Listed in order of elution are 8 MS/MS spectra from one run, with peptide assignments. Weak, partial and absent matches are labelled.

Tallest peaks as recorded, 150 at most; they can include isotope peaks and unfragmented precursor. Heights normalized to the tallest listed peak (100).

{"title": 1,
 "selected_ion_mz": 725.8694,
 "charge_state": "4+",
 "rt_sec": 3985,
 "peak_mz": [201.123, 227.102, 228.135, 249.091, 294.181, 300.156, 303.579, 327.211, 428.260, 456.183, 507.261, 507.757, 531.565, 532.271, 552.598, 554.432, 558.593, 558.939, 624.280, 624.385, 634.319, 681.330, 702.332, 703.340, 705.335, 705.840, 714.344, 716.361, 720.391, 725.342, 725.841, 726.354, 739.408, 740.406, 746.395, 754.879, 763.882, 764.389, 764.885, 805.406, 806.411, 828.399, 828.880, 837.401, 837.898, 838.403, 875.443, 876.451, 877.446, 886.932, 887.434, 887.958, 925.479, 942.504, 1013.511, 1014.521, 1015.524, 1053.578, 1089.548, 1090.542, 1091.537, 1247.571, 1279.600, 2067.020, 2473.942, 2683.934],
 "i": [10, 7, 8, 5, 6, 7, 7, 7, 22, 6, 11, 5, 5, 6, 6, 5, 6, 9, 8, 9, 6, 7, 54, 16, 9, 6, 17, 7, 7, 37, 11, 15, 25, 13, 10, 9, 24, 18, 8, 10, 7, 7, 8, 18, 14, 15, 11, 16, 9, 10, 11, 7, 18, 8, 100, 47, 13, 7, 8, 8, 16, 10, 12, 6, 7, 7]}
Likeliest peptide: RVATPVDWKN(deam)GDSVM(ox)VLPTIPEEEAK picked at isotope +2
Estimated confidence: 90%
Could also be: -
Calculated monoisotopic mass: 2897.4481 Da; Explained intensity: 63%; Stretches of unproven order: R1-A3, P5-V6, N10-S13, P18-I20, P21-K26
Marked peaks: 702.33: y6 | 1013.51: y9 | 507.26: y9^2 | 327.21: b3 | 428.26: b4 | 624.39: b6 | 739.41: b7 | 925.48: b8 | 1053.58: b9 | 714.34: b13^2 | 763.88: b14^2 | 837.40: b15^2 | 558.59: b15^3 | 886.93: b16^2 | 201.12: y2-17 | 705.34: b13-18^2 | 754.88: b14-18^2 | 828.40: b15-18^2 | 828.88: b15-17^2 | 2067.02: b19-17 | 227.10: internal PE | 703.34: y6 13C | 705.84: b13-18^2 13C | 740.41: b7 13C | 764.39: b14^2 13C | 764.89: b14^2 13C2 | 837.90: b15^2 13C | 838.40: b15^2 13C2 | 887.43: b16^2 13C | 1014.52: y9 13C | 1015.52: y9 13C2

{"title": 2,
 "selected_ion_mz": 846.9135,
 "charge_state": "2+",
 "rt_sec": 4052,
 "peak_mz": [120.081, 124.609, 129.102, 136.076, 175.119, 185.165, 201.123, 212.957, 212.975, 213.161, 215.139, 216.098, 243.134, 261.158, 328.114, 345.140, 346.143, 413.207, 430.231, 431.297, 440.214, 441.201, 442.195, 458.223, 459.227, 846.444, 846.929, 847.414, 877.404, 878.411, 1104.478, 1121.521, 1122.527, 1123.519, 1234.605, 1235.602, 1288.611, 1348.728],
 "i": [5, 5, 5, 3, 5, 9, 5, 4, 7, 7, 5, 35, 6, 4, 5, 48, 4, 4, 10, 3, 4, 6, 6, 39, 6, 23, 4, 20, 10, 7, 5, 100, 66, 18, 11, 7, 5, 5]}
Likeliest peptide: SQEIIPFPNTQMMR picked at isotope +1
Estimated confidence: 90%
Could also be: -
Calculated monoisotopic mass: 1690.8171 Da; Explained intensity: 73%; Stretches of unproven order: S1-Q2, P6-F7, P8-M13
Marked peaks: 175.12: y1 | 877.40: y7 | 1121.52: y9 | 1234.61: y10 | 216.10: b2 | 345.14: b3 | 458.22: b4 | 328.11: b3-17 | 440.21: b4-18 | 441.20: b4-17 | 430.23: a4 | 215.14: internal EI-28 | 243.13: internal EI | 120.08: imm. F | 346.14: b3 13C | 459.23: b4 13C | 878.41: y7 13C | 1122.53: y9 13C | 1235.60: y10 13C

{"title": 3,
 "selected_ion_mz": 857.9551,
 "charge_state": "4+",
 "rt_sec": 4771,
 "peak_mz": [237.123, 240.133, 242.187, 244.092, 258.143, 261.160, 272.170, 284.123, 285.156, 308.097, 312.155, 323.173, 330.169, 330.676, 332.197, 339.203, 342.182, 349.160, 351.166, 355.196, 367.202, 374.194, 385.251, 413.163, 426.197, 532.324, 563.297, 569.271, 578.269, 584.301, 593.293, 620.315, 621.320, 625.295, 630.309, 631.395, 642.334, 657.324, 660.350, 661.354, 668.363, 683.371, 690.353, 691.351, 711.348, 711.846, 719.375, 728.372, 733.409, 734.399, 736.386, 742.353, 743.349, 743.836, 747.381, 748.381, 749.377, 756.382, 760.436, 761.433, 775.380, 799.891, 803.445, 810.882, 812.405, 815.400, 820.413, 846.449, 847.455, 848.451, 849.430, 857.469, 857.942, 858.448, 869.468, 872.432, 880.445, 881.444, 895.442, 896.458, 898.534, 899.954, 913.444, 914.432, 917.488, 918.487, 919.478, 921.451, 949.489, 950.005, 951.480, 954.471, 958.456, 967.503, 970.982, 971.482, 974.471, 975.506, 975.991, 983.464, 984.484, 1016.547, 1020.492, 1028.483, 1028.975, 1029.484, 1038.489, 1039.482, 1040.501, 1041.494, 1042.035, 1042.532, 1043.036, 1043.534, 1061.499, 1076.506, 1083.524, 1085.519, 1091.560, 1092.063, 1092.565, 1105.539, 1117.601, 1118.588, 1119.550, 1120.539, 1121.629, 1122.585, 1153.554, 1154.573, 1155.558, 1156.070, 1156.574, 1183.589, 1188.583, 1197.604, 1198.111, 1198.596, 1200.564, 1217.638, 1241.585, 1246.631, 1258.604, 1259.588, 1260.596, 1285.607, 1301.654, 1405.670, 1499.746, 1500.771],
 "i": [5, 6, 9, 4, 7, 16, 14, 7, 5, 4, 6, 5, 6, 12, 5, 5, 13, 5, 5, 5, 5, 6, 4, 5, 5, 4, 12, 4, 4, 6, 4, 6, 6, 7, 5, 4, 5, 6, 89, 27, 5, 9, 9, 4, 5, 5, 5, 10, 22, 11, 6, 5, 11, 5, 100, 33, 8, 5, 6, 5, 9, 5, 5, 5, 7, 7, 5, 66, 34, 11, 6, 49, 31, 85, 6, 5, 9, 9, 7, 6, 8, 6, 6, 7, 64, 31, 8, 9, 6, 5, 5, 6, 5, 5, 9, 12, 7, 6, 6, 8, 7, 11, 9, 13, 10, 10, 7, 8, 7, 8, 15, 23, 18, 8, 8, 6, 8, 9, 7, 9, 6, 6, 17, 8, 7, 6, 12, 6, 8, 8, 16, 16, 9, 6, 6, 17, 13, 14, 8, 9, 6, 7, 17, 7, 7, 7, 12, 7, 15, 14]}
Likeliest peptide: LKPPFPADVGVFGC(pam)PTTVANVETVAVSPTIC(pam)R picked at isotope +1
Estimated confidence: 85%
Could also be: another sequence or form (15%)
Calculated monoisotopic mass: 3426.7680 Da; Explained intensity: 45%; Stretches of unproven order: L1-K2, P3-V11, F12-C14, P15-T16, A19-N20, T29-I30, C31-R32
Marked peaks: 349.16: y2 | 563.30: y4 | 660.35: y5 | 330.68: y5^2 | 747.38: y6 | 374.19: y6^2 | 846.45: y7 | 917.49: y8 | 1016.55: y9 | 1117.60: y10 | 1246.63: y11 | 242.19: b2 | 1121.63: b11 | 1499.75: b14 | 849.43: b16^2 | 899.95: b17^2 | 949.49: b18^2 | 1042.04: b20^2 | 1091.56: b21^2 | 642.33: y5-18 | 332.20: b6-17^2 | 975.99: b19-18^2 | 1197.60: b23-18^2 | 240.13: internal AVS-18 | 258.14: internal AVS | 284.12: internal PAD | 285.16: internal VAN | 342.18: internal PPF | 355.20: internal AVSP | 584.30: internal PTTVAN | 625.30: internal PPFPAD | 661.35: y5 13C | 748.38: y6 13C | 847.46: y7 13C | 848.45: y7 13C2 | 918.49: y8 13C | 1042.53: b20^2 13C | 1043.04: b20^2 13C2 | 1043.53: b20^2 13C3 | 1092.06: b21^2 13C | 1092.57: b21^2 13C2 | 1198.11: b23-18^2 13C

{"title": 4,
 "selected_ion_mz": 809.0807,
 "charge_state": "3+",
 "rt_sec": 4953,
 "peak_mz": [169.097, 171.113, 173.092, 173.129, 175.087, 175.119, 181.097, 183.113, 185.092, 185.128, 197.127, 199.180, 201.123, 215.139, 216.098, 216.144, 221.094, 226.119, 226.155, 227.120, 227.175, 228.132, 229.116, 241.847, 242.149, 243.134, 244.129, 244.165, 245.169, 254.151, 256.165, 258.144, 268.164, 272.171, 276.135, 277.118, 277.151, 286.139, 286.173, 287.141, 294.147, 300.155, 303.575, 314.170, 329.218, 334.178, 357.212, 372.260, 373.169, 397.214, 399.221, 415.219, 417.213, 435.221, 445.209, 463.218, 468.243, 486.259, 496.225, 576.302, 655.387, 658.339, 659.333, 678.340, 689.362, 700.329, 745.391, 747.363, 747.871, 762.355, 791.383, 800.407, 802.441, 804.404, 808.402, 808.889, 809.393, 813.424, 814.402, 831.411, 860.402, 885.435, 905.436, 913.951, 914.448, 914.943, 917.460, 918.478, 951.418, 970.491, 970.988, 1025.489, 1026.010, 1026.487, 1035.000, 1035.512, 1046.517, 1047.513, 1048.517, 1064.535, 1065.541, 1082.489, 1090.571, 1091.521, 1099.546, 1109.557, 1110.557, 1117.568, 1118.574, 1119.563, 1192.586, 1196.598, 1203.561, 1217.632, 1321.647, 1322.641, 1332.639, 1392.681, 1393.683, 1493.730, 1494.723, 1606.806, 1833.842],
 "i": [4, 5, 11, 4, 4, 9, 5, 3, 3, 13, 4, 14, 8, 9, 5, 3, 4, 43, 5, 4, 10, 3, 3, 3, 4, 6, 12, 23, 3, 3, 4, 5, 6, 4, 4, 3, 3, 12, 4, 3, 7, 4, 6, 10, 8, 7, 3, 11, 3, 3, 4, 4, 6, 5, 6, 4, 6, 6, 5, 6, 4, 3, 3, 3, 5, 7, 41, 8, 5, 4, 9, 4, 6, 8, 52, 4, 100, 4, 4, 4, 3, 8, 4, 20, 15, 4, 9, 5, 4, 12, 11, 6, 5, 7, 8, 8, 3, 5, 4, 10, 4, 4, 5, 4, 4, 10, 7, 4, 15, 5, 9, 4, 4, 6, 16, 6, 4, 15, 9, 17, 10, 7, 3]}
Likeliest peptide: ATAIELGYLTAEQFDEW(ox)VKPK
Estimated confidence: 70%
Could also be: another sequence or form (30%)
Marked peaks: 244.17: y2 | 372.26: y3 | 802.44: y6 | 917.46: y7 | 1064.54: y8 | 1192.59: y9 | 1321.65: y10 | 1392.68: y11 | 1493.73: y12 | 747.36: y12^2 | 1606.81: y13 | 885.44: y14^2 | 913.95: y15^2 | 970.49: y16^2 | 1035.00: y17^2 | 173.09: b2 | 244.13: b3 | 357.21: b4 | 486.26: b5 | 1091.52: b19^2 | 226.16: y2-18 | 1046.52: y8-18 | 1047.51: y8-17 | 905.44: y15-17^2 | 1026.01: y17-18^2 | 1026.49: y17-17^2 | 1118.57: y19-17^2 | 226.12: b3-18 | 468.24: b5-18 | 329.22: a4 | 171.11: internal LG | 185.13: internal AI | 197.13: internal LT-18 | 215.14: internal LT | 221.09: internal GY | 243.13: internal IE | 268.16: internal TAI-18 | 276.14: internal QF | 277.15: internal YL | 286.17: internal TAI | 300.16: internal ELG | 314.17: internal AIE | 334.18: internal LGY | 415.22: internal TAIE | 435.22: internal GYLT | 463.22: internal ELGY | 216.14: internal LT 13C | 227.12: b3-18 13C | 245.17: y2 13C | 747.87: y12^2 13C | 914.45: y15^2 13C | 914.94: y15^2 13C2 | 970.99: y16^2 13C | 1048.52: y8-17 13C | 1065.54: y8 13C | 1322.64: y10 13C | 1393.68: y11 13C | 1494.72: y12 13C

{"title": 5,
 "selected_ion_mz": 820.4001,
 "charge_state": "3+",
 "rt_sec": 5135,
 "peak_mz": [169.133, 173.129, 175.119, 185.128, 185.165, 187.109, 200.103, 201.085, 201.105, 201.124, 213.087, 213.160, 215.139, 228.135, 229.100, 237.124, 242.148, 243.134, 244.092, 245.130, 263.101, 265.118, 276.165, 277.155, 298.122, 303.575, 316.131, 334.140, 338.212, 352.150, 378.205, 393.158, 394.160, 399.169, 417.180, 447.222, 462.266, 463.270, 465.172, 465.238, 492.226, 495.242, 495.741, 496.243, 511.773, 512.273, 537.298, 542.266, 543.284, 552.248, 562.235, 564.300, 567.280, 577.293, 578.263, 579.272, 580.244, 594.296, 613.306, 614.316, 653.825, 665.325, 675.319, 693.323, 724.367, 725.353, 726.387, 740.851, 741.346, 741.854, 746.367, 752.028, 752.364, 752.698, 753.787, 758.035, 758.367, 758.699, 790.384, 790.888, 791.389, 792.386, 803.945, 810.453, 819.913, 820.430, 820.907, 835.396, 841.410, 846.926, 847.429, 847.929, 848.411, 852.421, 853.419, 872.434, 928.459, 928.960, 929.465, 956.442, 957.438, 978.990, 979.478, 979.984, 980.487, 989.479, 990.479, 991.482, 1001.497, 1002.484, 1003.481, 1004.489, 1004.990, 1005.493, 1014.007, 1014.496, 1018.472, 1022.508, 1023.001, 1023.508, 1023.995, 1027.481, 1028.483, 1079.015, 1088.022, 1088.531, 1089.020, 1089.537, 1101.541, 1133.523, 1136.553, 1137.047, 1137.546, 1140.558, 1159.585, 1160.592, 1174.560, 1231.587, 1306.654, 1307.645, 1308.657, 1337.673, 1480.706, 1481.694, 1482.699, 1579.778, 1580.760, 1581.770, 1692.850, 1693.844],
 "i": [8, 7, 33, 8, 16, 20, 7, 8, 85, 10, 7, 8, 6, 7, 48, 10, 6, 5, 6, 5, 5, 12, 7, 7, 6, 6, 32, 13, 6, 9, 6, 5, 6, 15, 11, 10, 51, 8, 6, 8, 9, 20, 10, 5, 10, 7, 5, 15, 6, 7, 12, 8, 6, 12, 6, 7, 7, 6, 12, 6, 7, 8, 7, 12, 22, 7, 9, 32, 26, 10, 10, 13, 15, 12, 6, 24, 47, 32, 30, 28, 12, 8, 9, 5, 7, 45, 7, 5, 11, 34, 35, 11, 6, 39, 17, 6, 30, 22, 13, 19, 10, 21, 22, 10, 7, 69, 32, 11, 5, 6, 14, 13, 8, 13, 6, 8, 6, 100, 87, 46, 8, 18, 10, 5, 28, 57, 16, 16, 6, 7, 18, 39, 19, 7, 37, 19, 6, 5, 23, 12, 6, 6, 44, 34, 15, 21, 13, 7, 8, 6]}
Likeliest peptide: SVPMSTYLVC(pam)FAVHQFDSVTR picked at isotope +1
Estimated confidence: 99%
Could also be: -
Calculated monoisotopic mass: 2457.1821 Da; Explained intensity: 70%; Stretches of unproven order: S1-V2, S18-V19
Marked peaks: 175.12: y1 | 276.17: y2 | 462.27: y4 | 577.29: y5 | 724.37: y6 | 852.42: y7 | 989.48: y8 | 495.24: y8^2 | 1088.53: y9 | 1159.59: y10 | 1306.65: y11 | 653.83: y11^2 | 1480.71: y12 | 740.85: y12^2 | 1579.78: y13 | 790.38: y13^2 | 1692.85: y14 | 846.93: y14^2 | 928.46: y15^2 | 978.99: y16^2 | 1022.51: y17^2 | 1088.02: y18^2 | 1136.55: y19^2 | 758.04: y19^3 | 187.11: b2 | 835.40: y7-17 | 1014.01: y17-17^2 | 1079.02: y18-18^2 | 1133.52: b20-18^2 | 173.13: internal VT-28 | 185.17: internal LV-28 | 201.11: internal PM-28 | 201.12: internal VT | 213.16: internal LV | 229.10: internal PM | 237.12: internal TY-28 | 263.10: internal FD | 265.12: internal TY | 277.16: internal YL | 298.12: internal PMS-18 | 316.13: internal PMS | 334.14: internal STY-18 | 352.15: internal STY | 378.21: internal TYL | 393.16: internal C(pam)FA | 417.18: internal PMST | 465.24: internal STYL | 492.23: internal VC(pam)FA | 580.24: internal PMSTY | 693.32: internal PMSTYL | 463.27: y4 13C | 495.74: y8^2 13C | 496.24: y8^2 13C2 | 741.35: y12^2 13C | 741.85: y12^2 13C2 | 758.37: y19^3 13C | 758.70: y19^3 13C2 | 790.89: y13^2 13C | 791.39: y13^2 13C2 | 847.43: y14^2 13C | 847.93: y14^2 13C2 | 853.42: y7 13C | 928.96: y15^2 13C | 929.47: y15^2 13C2 | 990.48: y8 13C | 991.48: y8 13C2 | 1023.00: y17^2 13C | 1023.51: y17^2 13C2 | 1089.54: y9 13C | 1137.05: y19^2 13C | 1137.55: y19^2 13C2 | 1160.59: y10 13C | 1693.84: y14 13C

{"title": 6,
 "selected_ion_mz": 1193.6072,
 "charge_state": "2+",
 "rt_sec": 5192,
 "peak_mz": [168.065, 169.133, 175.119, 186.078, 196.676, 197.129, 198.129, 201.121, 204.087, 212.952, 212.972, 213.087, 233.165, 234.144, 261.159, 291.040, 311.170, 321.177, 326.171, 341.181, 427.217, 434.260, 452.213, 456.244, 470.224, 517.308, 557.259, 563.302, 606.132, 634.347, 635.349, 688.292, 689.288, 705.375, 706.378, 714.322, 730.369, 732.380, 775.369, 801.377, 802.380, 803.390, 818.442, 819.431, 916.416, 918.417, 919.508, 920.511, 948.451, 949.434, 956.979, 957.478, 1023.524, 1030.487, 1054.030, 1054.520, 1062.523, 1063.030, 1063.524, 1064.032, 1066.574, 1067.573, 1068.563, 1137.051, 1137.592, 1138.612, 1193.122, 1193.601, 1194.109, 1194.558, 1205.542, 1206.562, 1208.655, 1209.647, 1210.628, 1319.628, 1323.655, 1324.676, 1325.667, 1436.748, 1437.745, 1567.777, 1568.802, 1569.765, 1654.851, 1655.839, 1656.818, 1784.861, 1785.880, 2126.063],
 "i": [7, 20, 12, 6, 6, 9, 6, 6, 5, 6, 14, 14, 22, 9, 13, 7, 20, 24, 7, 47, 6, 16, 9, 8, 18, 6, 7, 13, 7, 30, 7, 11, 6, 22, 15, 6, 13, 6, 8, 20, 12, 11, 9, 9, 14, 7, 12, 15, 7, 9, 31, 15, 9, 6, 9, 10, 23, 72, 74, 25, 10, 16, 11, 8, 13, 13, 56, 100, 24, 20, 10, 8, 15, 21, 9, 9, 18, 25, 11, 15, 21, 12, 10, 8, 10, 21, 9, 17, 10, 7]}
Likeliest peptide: LFPDKESMLDAAFTLAAEISSK picked at isotope +2
Estimated confidence: 99%
Could also be: -
Calculated monoisotopic mass: 2383.1981 Da; Explained intensity: 46%; Stretches of unproven order: L1-F2, P3-E6, T14-L15, S21-K22
Marked peaks: 234.14: y2 | 321.18: y3 | 434.26: y4 | 563.30: y5 | 634.35: y6 | 705.38: y7 | 919.51: y9 | 1066.57: y10 | 1137.59: y11 | 1208.66: y12 | 1323.66: y13 | 1436.75: y14 | 1567.78: y15 | 1654.85: y16 | 1062.52: y20^2 | 261.16: b2 | 730.37: b6 | 948.45: b8 | 1054.03: y20-17^2 | 775.37: b14-17^2 | 1023.52: b19-18^2 | 233.17: a2 | 341.18: internal PDK | 470.22: internal PDKE | 557.26: internal PDKES | 688.29: internal PDKESM | 635.35: y6 13C | 706.38: y7 13C | 920.51: y9 13C | 1063.03: y20^2 13C | 1063.52: y20^2 13C2 | 1064.03: y20^2 13C3 | 1067.57: y10 13C | 1437.75: y14 13C

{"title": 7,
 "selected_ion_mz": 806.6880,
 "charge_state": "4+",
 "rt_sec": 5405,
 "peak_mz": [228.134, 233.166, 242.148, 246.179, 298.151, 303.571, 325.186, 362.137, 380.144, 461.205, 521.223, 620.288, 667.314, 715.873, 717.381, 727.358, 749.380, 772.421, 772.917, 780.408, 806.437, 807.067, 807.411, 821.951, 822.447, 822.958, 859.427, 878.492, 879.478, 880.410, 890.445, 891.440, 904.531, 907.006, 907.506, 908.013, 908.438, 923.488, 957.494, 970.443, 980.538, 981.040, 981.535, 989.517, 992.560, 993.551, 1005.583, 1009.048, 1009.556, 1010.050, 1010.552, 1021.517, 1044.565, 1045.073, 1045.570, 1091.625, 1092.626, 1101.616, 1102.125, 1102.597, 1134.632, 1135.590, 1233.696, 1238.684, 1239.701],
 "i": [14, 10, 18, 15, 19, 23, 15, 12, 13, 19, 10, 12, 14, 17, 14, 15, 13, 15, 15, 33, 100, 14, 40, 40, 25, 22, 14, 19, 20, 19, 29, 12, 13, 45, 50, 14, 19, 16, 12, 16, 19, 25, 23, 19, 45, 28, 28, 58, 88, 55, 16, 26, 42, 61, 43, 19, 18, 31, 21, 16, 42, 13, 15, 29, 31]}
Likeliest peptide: AGITTDVSYLLAGFGIVLSEDRQEVVELVK picked at isotope +2
Estimated confidence: 90%
Could also be: -
Calculated monoisotopic mass: 3220.7231 Da; Explained intensity: 47%; Stretches of unproven order: A1-I3, T4-Y9, S19-L28, V29-K30
Marked peaks: 246.18: y2 | 715.87: y12^2 | 772.42: y13^2 | 821.95: y14^2 | 878.49: y15^2 | 907.01: y16^2 | 980.54: y17^2 | 1009.05: y18^2 | 1044.57: y19^2 | 242.15: b3 | 908.44: b9 | 1021.52: b10 | 325.19: b4-18 | 727.36: b8-18 | 772.92: y13^2 13C | 822.45: y14^2 13C | 907.51: y16^2 13C | 908.01: y16^2 13C2 | 981.04: y17^2 13C | 981.54: y17^2 13C2 | 1009.56: y18^2 13C | 1010.05: y18^2 13C2 | 1010.55: y18^2 13C3 | 1045.07: y19^2 13C | 1045.57: y19^2 13C2

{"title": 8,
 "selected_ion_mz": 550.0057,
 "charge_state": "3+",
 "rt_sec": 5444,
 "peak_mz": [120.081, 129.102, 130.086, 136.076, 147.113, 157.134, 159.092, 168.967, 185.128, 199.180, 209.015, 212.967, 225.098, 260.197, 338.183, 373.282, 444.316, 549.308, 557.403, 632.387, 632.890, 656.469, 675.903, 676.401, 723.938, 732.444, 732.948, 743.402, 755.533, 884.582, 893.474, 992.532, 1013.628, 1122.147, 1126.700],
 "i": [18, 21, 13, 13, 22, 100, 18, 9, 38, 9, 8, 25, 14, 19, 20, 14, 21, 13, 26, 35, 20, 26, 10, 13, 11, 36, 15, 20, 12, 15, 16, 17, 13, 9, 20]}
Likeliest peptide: ALLSHLEEVVLALLK
Estimated confidence: 75%
Could also be: another sequence or form (25%)
Marked peaks: 147.11: y1 | 260.20: y2 | 373.28: y3 | 444.32: y4 | 557.40: y5 | 656.47: y6 | 755.53: y7 | 884.58: y8 | 1013.63: y9 | 1126.70: y10 | 632.39: y11^2 | 675.90: y12^2 | 732.44: y13^2 | 185.13: b2 | 893.47: b8 | 992.53: b9 | 129.10: y1-18 | 130.09: y1-17 | 723.94: y13-17^2 | 157.13: a2 | 225.10: internal SH | 338.18: internal LSH | 632.89: y11^2 13C | 676.40: y12^2 13C | 732.95: y13^2 13C

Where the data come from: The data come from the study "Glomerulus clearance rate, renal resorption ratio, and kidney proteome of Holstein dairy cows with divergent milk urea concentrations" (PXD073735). The sample analysed here came from Bos taurus. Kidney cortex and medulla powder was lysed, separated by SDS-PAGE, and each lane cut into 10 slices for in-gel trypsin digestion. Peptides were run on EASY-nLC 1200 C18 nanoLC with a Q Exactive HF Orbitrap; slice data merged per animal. Sample details: strain: German Holstein; material: kidney cortex and medulla; medium: total mixed ration, 15% crude protein. Proteolysis: trypsin. Data were collected on Q Exactive HF.